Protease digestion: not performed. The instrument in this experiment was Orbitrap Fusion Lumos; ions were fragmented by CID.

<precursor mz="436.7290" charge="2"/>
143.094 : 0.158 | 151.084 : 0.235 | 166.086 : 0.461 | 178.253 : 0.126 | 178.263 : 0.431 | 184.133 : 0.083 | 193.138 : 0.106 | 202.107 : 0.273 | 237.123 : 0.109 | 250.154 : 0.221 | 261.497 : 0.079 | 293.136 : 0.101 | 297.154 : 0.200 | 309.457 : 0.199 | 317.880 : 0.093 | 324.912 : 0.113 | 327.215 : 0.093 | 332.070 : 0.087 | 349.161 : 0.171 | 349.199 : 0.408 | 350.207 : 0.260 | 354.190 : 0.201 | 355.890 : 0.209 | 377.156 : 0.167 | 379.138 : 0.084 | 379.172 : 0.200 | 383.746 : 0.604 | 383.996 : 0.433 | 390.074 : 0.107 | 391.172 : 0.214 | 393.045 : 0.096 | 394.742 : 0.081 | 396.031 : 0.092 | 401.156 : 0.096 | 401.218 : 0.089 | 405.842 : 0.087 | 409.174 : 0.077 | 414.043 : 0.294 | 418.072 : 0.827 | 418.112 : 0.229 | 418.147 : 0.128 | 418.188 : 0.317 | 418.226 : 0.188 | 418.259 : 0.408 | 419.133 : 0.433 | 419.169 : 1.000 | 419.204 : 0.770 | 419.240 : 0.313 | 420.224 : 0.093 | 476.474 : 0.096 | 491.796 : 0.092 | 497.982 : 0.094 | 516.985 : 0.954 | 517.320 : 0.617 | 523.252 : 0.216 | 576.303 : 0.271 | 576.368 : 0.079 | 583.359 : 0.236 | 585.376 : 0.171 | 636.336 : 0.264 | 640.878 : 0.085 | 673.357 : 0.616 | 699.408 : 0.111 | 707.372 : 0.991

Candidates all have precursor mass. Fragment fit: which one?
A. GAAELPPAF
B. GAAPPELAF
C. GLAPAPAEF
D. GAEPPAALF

(B)

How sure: 0.99
Peak assignments: 166.086: y_1 | 237.123: y_2 | 297.154: b_4 | 350.207: y_3 | 523.252: b_6 | 576.303: y_5 | 636.336: b_7 | 673.357: y_6 | 707.372: b_8